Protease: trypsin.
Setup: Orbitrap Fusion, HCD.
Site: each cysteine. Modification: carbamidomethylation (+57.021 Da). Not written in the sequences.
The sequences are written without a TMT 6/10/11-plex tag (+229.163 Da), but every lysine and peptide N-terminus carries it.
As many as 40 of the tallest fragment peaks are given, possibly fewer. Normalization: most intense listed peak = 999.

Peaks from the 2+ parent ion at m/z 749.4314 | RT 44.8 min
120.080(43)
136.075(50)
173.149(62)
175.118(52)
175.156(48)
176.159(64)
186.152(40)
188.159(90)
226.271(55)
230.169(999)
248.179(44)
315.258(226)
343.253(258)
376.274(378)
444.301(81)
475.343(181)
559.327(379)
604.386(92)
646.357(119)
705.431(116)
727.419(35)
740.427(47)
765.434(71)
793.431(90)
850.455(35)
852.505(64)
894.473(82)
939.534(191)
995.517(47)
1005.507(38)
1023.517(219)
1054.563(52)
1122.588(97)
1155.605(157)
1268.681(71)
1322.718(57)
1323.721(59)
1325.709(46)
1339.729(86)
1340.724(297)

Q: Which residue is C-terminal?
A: K = lysine.

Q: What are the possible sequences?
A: {"LTDSFTEVK": "very high, 99%"}

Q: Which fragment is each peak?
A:
ion	m/z
y1	376.274
y2	475.343
y3	604.386
y4	705.431
y5	852.505
y6	939.534
y7	1054.563
y8	1155.605
b1	343.253
b2	444.301
b3	559.327
b4	646.357
b5	793.431
b6	894.473
b7	1023.517
b8	1122.588
b7-H2O	1005.507
a1	315.258
a5	765.434
a7	995.517
prec-H2O 2+	740.427
immonium F	120.080
tag ion	230.169

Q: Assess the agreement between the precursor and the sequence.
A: The computed m/z is 749.4319; the error is therefore -0.6 ppm.